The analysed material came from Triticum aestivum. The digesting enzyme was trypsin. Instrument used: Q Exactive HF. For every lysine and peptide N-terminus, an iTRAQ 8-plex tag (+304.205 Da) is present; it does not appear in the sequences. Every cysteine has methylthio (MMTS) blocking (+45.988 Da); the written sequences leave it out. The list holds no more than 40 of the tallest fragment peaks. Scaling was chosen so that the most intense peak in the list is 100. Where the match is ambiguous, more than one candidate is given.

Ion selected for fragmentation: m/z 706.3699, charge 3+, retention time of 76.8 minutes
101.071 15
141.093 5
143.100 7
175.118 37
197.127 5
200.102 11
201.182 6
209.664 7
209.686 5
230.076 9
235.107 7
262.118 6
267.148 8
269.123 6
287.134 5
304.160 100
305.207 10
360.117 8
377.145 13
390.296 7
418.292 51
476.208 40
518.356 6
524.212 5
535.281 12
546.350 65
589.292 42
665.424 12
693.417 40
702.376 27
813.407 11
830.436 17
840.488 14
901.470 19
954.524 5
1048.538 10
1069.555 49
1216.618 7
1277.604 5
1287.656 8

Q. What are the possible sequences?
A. IQFFNDFAQLIGDER - 0.99

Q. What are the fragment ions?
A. y2 304.16 | b2 546.35 | b1 418.29 | b6 1069.56 | y5 589.29 | y4 476.21 | b3 693.42 | y1 175.12 | y6 702.38 | y8 901.47 | y7 830.44 | imm. Q 101.07 | b4 840.49 | internal FND 377.15 | a3 665.42 | y7-NH3 813.41 | internal AQ 200.10 | y9 1048.54 | internal ND 230.08 | b8 1287.66 | a1 390.30 | b7 1216.62 | internal FN 262.12 | a2 518.36 | internal FFND 524.21 | b5 954.52 | y2-NH3 287.13 | y11 1277.60

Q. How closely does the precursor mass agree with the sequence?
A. The mass error is -0.8 ppm, as the calculated m/z is 706.3705.

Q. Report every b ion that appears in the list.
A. b1, b2, b3, b4, b5, b6, b7 and b8.